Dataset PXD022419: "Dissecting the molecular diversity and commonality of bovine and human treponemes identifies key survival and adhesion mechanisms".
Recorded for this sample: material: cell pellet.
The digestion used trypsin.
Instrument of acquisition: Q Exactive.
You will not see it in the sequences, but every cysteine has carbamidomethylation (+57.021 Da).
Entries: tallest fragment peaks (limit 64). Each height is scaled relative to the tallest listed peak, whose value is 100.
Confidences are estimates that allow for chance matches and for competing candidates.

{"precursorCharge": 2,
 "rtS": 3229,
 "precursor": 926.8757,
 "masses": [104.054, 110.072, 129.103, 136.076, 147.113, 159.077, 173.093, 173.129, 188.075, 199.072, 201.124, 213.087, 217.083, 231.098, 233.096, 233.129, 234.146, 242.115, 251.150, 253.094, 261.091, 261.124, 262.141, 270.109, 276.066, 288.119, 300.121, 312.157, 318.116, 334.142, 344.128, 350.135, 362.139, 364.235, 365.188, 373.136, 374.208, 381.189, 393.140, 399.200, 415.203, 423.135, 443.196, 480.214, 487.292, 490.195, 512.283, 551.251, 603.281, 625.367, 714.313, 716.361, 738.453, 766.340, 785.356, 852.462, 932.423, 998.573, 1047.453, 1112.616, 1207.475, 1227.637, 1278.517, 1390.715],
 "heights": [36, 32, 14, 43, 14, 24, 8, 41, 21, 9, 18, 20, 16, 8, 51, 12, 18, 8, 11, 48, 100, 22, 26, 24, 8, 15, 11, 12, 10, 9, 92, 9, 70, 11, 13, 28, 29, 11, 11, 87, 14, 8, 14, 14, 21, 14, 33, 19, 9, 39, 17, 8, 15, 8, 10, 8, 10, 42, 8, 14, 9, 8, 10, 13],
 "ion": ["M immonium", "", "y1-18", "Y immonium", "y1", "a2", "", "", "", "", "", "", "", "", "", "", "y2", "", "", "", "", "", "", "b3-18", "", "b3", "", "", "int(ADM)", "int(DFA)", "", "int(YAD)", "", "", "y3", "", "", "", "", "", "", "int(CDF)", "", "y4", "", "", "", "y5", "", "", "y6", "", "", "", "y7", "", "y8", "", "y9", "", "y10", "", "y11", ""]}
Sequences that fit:
- DATDTAACDFAYADMSK	highly likely
Chemical formula: C76H113N19O31S2 | Mass error: +4.2 ppm | Intensity explained: 24% | Bond coverage: 12 of 16 | Protein match: BIG2 domain-containing protein (HMPREF9195_01118, A0AA87TEW6)
Likely co-fragmented peptide: METVYDNPYILIHDK/2 at m/z 925.96, with 261.091 [b2], 262.141 [y2], 362.139 [b3], 399.200 [y3], 512.283 [y4], 625.367 [y5], 738.453 [y6], 998.573 [y8], 1112.616 [y9], 1227.637 [y10]